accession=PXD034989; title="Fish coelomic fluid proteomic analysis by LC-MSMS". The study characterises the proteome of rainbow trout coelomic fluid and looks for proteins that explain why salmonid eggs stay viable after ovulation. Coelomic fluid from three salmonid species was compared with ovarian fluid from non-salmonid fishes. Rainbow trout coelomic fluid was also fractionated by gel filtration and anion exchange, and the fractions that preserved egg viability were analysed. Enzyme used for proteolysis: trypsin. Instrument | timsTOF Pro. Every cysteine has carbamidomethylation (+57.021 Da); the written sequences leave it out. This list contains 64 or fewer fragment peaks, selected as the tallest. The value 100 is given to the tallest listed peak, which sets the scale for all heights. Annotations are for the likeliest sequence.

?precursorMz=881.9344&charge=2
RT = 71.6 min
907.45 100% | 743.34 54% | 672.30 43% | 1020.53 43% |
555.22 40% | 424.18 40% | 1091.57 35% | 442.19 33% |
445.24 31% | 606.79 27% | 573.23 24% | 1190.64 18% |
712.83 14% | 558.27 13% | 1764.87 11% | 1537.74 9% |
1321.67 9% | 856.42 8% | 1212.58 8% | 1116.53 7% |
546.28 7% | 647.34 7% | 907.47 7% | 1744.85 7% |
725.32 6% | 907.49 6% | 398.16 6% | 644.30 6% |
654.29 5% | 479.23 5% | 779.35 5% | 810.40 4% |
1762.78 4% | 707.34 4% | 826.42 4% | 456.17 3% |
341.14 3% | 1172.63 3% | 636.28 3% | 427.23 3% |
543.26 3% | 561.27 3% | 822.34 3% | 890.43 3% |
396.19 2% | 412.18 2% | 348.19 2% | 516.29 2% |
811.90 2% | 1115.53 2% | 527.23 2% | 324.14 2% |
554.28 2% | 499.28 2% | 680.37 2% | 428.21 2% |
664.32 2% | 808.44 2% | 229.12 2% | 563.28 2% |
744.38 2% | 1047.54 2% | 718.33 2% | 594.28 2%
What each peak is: [(907.45, "y8+"), (743.34, "b8+"), (672.30, "b7+"), (1020.53, "y9+"), (555.22, "b6-H2O+"), (424.18, "b5-H2O+"), (1091.57, "y10+"), (442.19, "b5+"), (445.24, "y4+"), (573.23, "b6+"), (1190.64, "y11+"), (1321.67, "y12+"), (856.42, "b9+"), (1116.53, "b11+"), (546.28, "y5+"), (647.34, "y6+"), (725.32, "b8-H2O+"), (644.30, "a7+"), (654.29, "b7-H2O+"), (810.40, "y7+"), (826.42, "y16++"), (341.14, "b4+"), (1172.63, "y11-H2O+"), (427.23, "y4-H2O+"), (890.43, "y8-NH3+"), (348.19, "y3+"), (428.21, "y4-NH3+")]
Potential peptides: {"(-17.03)-QASATMVALPYTTPSNK": "very strong"}
Chemical formula: C77H123N19O26S; Calculated monoisotopic mass: 1761.8607 Da; Precursor mass error: -3.7 ppm; Intensity explained: 75%; Bonds covered: 12 of 16; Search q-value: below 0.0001; Neutral mass: 1761.854 Da; Order not shown by the fragments: A2-A4, S15-K17